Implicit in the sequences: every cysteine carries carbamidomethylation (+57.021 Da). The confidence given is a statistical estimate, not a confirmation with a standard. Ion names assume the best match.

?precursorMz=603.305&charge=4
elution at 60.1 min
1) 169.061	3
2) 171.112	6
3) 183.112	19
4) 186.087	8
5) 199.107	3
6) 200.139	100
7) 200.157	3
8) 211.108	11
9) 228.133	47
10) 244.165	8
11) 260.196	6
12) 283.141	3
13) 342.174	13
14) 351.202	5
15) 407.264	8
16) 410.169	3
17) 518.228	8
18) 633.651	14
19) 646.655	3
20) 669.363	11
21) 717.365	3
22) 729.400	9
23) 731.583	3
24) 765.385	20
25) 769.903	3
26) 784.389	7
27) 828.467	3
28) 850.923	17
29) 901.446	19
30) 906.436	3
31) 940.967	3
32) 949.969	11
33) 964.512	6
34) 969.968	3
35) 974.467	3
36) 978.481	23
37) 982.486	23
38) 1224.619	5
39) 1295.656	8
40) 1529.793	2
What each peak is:
* 260.196 = y2 +LK
* 407.264 = y3 +F
* 669.363 = y5 +FD
* 784.389 = y6 +D
* 982.486 = y8 +PT
* 1224.619 = y9 +K[GG]
* 1295.656 = y10 +A
* 1529.793 = y12 +PH
* 765.385 = y12²⁺
* 850.923 = y14²⁺ +GN
* 901.446 = y15²⁺ +T
* 949.969 = y16²⁺ +P
* 633.651 = y16³⁺
* 228.133 = b2 +NI
* 342.174 = b3 +N
* 940.967 = y16-H2O²⁺
* 969.968 = y17-NH3²⁺
* 211.108 = b2-NH3
* 200.139 = a2
* 171.112 = int. LG
* 199.107 = int. PT
* 410.169 = int. FDF
Peptide: NINLGPTGNPHAK[GG]PTDFDFLK
P(correct): 0.90
Modifications: a diglycine remnant of ubiquitin on K13
Elemental formula: C108H164N30O33
Calculated monoisotopic mass: 2409.2077 Da
Bond coverage: 13 of 20
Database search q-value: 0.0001
Protein: Serine/threonine-protein kinase Sgk3 (Sgk3, Q9ERE3)
Protein's organism: Mus musculus

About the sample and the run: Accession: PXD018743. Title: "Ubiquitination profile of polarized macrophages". The sample analysed here came from Mus musculus. Sample conditions: material: macrophages; treatment: lipopolysaccharide; extract: K-ε-GG ubiquitin remnant peptide enrichment. Peptides were produced with trypsin as the protease. The peptide ions were fragmented by HCD; the mass spectrometer was Q Exactive.